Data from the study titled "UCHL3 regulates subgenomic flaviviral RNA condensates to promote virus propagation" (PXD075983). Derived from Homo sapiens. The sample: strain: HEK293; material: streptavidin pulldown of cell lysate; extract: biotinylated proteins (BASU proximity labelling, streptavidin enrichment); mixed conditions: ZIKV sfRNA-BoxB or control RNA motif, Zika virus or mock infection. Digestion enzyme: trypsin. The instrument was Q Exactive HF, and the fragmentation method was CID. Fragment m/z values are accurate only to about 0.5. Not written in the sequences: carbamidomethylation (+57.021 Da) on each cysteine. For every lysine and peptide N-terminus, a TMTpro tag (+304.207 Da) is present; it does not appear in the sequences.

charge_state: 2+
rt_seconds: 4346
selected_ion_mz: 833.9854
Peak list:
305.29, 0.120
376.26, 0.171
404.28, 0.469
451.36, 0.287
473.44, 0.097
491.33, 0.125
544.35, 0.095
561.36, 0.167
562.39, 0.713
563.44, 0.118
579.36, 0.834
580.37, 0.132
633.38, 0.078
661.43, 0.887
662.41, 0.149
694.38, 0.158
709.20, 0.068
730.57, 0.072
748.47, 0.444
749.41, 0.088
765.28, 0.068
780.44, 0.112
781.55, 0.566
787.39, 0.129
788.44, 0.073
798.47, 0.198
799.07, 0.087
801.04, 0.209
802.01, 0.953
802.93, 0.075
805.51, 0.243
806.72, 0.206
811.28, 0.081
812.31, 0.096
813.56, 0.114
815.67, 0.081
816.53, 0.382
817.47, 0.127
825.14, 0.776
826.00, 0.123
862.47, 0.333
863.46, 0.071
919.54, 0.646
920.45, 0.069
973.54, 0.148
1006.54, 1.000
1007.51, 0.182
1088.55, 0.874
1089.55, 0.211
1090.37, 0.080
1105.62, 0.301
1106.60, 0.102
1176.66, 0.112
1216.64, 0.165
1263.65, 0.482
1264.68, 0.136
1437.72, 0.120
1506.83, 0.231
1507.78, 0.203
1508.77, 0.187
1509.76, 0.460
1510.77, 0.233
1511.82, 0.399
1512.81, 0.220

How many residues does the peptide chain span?
Length: 11 residues.

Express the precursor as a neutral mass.
Mass (neutral) 1665.956 Da, computed as (m/z − 1.00728) × 2.

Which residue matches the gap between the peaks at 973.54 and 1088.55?
The observed gap, 115.01, agrees with the residue mass of aspartate (D), 115.03.

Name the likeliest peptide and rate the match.
VSAVSGPADQK (99%)

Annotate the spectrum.
451.36 (y1+), 579.36 (y2+), 694.38 (y3+), 765.28 (y4+), 862.47 (y5+), 919.54 (y6+), 1006.54 (y7+), 1105.62 (y8+), 1176.66 (y9+), 1263.65 (y10+), 404.28 (b1+), 491.33 (b2+), 562.39 (b3+), 661.43 (b4+), 748.47 (b5+), 805.51 (b6+), 973.54 (b8+), 1088.55 (b9+), 1216.64 (b10+), 561.36 (y2-H2O+), 473.44 (b2-H2O+), 544.35 (b3-H2O+), 730.57 (b5-H2O+), 787.39 (b6-H2O+), 376.26 (a1+), 633.38 (a4+), 825.14 (prec-H2O++), 563.44 (b3+ isotope), 580.37 (y2+ isotope), 662.41 (b4+ isotope), 749.41 (b5+ isotope), 863.46 (y5+ isotope), 920.45 (y6+ isotope), 1007.51 (y7+ isotope), 1089.55 (b9+ isotope), 1106.60 (y8+ isotope), 1264.68 (y10+ isotope)

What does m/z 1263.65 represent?
The m/z 1263.65 peak is y10+, meaning the last 10 residues (SAVSGPADQK), charge 1+.

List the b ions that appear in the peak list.
b1, b2, b3, b4, b5, b6, b8, b9 and b10.

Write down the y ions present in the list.
y1, y2, y3, y4, y5, y6, y7, y8, y9 and y10.

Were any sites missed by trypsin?
Zero missed sites.